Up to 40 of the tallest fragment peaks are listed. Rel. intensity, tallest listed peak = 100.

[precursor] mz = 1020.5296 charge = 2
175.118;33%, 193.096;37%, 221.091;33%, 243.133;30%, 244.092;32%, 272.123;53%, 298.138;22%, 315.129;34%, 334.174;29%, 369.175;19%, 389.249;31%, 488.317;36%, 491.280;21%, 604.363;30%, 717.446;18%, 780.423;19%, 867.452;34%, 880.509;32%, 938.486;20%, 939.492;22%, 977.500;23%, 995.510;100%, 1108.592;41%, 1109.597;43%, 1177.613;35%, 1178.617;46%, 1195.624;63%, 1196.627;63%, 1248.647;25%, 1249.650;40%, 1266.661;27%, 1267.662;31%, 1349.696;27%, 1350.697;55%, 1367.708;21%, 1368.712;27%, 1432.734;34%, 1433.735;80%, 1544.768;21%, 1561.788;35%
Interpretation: GYLEAQNGDIVYIIDTKK
Match confidence: high, 90%
Modifications: none
Elemental formula: C92H146N22O30
Theoretical neutral mass: 2039.0575 Da
Precursor error: -6.3 ppm
Matched intensity: 15%
Protein match: Alanine--tRNA ligase (alaS, A5FIP9)
Location: 518-535
Assignments:
193.10  a2
221.09  b2
880.51  y7
604.36  y5
334.17  b3
491.28  y4
780.42  y14-H2O^2+
717.45  y6

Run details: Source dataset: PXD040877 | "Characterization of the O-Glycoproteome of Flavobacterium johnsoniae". The sample material stems from Flavobacterium johnsoniae UW101. Conditions of this sample: strain: UW101; material: soluble fraction; extract: SDS-PAGE gel bands, trypsin digest. The digestion used trypsin. Source instrument: Orbitrap Fusion Lumos.